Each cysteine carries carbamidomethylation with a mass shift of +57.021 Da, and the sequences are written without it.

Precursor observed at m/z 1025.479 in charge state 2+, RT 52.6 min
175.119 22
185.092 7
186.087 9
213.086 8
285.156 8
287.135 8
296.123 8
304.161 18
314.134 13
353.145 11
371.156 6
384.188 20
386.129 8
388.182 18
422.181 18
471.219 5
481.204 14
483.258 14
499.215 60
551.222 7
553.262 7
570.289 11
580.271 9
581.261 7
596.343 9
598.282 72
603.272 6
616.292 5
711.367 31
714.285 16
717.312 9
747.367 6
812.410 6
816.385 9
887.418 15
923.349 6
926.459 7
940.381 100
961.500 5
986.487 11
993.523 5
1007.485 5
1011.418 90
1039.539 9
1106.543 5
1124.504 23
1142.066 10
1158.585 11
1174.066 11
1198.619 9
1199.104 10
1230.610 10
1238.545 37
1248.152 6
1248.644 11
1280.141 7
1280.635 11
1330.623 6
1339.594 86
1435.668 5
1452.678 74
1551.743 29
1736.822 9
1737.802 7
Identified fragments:
175.119 y1 +R
422.181 y3 +SC
551.222 y4 +E
714.285 y5 +Y
940.381 y7 +PE
1011.418 y8 +A
1124.504 y9 +I
1238.545 y10 +N
1339.594 y11 +T
1452.678 y12 +I
1551.743 y13 +V
1736.822 y15 +GQ
213.086 b2 +DP
314.134 b3 +T
371.156 b4 +G
499.215 b5 +Q
598.282 b6 +V
711.367 b7 +I
812.410 b8 +T
926.459 b9 +N
1039.539 b10 +I
923.349 y7-17
296.123 b3-18
353.145 b4-18
481.204 b5-18
580.271 b6-18
581.261 b6-17
185.092 a2
471.219 a5
570.289 a6
186.087 int(GQ)
285.156 int(GQV)
287.135 int(TGQ)
384.188 int(PTGQ)
483.258 int(PTGQV)
596.343 int(PTGQVI)
Peptide call: DPTGQVITNIAPEYESCR
Estimated confidence: very high, 99%
Alternatives: -
Modifications: only the fixed ones | Molecular formula: C86H136N24O32S | Monoisotopic mass: 2048.9473 Da | Backbone bonds with an ion: 14 of 17 | Protein match: Pyridinium-3,5-bisthiocarboxylic acid mononucleotide nickel insertion protein (larC, Q2RFJ5) | Protein positions: 352-369 | Protein's organism: Moorella thermoacetica | Precursor neutral mass: 2048.943 Da

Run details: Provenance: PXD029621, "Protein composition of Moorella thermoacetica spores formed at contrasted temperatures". The specimen is from Moorella thermoacetica ATCC 39073. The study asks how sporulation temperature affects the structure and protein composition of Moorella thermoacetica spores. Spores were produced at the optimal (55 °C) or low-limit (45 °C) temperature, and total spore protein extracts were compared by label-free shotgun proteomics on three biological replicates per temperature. Spores lysed by bead beating, proteins given a short SDS-PAGE migration and in-gel trypsin digestion; nanoLC C18 75-min gradient on a Q Exactive Plus, data-dependent HCD, label-free spectral counting. Sample details: strain: ATCC 39073; material: spores; treatment: sporulation at 55 °C; medium: meat liver agar; extract: total spore protein extract. Proteins were proteolysed with trypsin. Which instrument and fragmentation? Exactive Plus and HCD.